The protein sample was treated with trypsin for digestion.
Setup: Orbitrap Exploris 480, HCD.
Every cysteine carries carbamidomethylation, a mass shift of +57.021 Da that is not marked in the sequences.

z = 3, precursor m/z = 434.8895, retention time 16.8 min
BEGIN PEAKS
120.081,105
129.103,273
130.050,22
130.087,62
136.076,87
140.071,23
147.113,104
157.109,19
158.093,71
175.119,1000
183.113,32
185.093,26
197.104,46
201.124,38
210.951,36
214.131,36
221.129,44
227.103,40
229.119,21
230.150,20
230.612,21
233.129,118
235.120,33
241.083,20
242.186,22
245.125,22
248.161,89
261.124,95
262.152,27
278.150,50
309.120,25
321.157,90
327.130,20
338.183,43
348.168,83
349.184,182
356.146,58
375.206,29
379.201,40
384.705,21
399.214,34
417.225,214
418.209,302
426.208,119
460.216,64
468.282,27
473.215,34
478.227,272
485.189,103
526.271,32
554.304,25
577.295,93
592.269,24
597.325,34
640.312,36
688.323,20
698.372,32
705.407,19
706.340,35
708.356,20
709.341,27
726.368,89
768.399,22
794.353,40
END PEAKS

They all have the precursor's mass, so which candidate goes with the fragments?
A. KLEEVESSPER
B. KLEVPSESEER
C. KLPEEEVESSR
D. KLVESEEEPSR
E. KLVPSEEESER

Candidate C. Matched b and y ions stand at 2 for A, 2 for B, 10 for C, 3 for D and 2 for E.

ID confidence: 99%
Peak labels:
175.119 y1+
262.152 y2+
349.184 y3+
478.227 y4+
577.295 y5+
706.340 y6+
242.186 b2+
468.282 b4+
597.325 b5+
726.368 b6+
157.109 y1-H2O+
158.093 y1-NH3+
245.125 y2-NH3+
460.216 y4-H2O+
230.612 y4-H2O++
688.323 y6-H2O+
708.356 b6-H2O+
709.341 b6-NH3+
698.372 a6+
201.124 internal-EV-CO
227.103 internal-PE
229.119 internal-EV
356.146 internal-PEE
485.189 internal-PEEE